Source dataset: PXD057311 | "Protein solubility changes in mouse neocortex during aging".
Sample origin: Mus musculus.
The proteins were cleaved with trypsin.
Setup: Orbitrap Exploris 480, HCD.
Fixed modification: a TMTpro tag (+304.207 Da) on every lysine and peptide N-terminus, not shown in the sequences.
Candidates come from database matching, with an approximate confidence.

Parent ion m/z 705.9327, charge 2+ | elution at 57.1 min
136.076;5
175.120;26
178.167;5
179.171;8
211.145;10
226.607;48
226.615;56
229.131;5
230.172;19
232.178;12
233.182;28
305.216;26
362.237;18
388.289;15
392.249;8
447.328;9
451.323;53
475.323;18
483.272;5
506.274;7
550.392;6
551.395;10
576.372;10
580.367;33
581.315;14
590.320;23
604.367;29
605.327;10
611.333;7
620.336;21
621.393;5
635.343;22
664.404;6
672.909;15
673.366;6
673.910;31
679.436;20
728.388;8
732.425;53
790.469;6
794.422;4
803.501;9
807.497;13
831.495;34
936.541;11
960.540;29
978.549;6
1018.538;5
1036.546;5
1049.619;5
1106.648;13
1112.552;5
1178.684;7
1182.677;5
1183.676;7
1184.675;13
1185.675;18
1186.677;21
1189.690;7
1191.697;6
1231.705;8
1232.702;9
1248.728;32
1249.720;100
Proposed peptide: GLEQVEK
Confidence: 0.99
Mods: only the fixed ones; Chemical formula: C50[13C]14H109N11[15N]4O19; Monoisotopic mass: 1409.8375 Da; Source protein: Alpha-actinin-3 (Actn3, O88990); Protein positions: 383-389; Protein's organism: Mus musculus; Neutral mass: 1409.851 Da; Residues whose order the peaks leave open: none
Assigned peaks: y1 = 451.323, y2 = 580.367, y3 = 679.436, y4 = 807.497, y5 = 936.541, y6 = 1049.619, b1 = 362.237, b2 = 475.323, b3 = 604.367, b4 = 732.425, b5 = 831.495, b6 = 960.540, y4-17 = 790.469, a2 = 447.328, a3 = 576.372, a5 = 803.501, whole tag = 305.216